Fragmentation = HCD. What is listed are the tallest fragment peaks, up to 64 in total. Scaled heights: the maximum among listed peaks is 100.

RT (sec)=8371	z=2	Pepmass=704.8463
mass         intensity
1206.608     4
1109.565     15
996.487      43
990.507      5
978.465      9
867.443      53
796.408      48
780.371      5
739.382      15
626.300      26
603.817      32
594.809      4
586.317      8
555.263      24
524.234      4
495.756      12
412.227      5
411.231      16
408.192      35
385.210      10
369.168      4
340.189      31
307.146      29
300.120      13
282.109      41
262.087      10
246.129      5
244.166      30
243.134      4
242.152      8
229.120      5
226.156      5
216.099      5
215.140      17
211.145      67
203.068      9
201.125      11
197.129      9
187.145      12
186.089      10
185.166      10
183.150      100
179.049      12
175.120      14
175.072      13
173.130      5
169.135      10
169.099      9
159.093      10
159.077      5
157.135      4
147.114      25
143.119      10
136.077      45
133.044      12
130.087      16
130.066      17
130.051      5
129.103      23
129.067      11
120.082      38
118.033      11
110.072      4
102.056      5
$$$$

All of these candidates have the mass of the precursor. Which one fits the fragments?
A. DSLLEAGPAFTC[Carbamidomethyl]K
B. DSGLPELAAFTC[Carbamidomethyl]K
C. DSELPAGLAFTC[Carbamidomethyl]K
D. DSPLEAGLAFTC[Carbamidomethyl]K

Option D. For the b and y ions, the match counts are 9 for A, 8 for B, 11 for C and 14 for D.

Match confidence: 99%
Peak labels:
ion	m/z
y1	147.11
y2	307.15
y3	408.19
y4	555.26
y5	626.30
y6	739.38
y7	796.41
y8	867.44
y9	996.49
y10	1109.57
y11	1206.61
y11++	603.82
b2	203.07
b3	300.12
y1-H2O	129.10
y1-NH3	130.09
y9-H2O	978.47
y11-H2O++	594.81
b3-H2O	282.11
b5-H2O	524.23
a2	175.07
internal AG	129.07
internal PL-CO	183.15
internal PL	211.15
internal LE-CO	215.14
internal AGL	242.15
internal LE	243.13
internal TC[Carbamidomethyl]	262.09
internal PLE	340.19
immonium E	102.06
immonium F	120.08
immonium C(cam)	133.04